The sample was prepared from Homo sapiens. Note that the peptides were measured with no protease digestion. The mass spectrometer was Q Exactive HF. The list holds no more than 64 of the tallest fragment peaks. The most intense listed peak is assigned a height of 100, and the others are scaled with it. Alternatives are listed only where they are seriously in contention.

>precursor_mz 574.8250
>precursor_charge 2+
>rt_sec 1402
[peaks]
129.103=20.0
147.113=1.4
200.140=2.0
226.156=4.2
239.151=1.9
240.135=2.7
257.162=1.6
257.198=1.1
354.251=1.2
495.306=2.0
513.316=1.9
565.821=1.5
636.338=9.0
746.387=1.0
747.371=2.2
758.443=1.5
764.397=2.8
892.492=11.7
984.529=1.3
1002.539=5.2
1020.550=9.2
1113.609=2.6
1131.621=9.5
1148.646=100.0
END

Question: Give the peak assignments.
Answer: 147.113 = y1, 636.338 = y6, 764.397 = y7, 892.492 = y8, 1020.550 = y9, 257.162 = b2, 513.316 = b4, 1002.539 = b9, 129.103 = y1-H2O, 200.140 = y2-H2O, 746.387 = y7-H2O, 747.371 = y7-NH3, 239.151 = b2-H2O, 240.135 = b2-NH3, 495.306 = b4-H2O, 984.529 = b9-H2O, 565.821 = precursor-H2O^2, 1148.646 = precursor

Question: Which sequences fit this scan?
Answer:
#1 KQKQPSFSAK: 0.99

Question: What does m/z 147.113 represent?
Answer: At m/z 147.113 the ion is y1, which denotes the last residue (K), charge 1+.

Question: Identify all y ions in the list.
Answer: y1, y6, y7, y8 and y9.

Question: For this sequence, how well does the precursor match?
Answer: Referenced to the computed m/z of 574.8248, the error is +0.4 ppm.